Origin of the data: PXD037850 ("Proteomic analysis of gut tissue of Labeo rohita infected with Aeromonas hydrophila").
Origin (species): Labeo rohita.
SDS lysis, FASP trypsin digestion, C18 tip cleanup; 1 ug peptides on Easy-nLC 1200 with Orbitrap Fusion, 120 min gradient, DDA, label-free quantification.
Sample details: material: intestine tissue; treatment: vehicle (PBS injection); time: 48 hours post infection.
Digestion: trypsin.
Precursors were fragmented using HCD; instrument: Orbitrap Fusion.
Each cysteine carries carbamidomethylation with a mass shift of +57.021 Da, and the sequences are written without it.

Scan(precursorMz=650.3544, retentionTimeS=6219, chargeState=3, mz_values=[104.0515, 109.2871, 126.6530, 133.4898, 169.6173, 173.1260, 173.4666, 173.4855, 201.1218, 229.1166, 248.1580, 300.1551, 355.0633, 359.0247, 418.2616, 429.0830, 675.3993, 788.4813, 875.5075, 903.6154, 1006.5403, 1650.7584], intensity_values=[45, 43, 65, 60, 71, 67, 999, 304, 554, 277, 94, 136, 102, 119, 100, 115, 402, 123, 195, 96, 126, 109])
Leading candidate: DLAAVQMTLMSLGSLAVTK, 90%
Modified residues: none
Elemental formula: C84H149N21O27S2
Monoisotopic mass: 1948.0373 Da
Precursor mass error: +2.1 ppm
Taxon: Labeo rohita
Marked peaks: imm(M) (104.0515); a2 (201.1218); b2 (229.1166); y2 (248.1580); b3 (300.1551); y4 (418.2616); y7 (675.3993); y8 (788.4813); y9 (875.5075); y10 (1006.5403)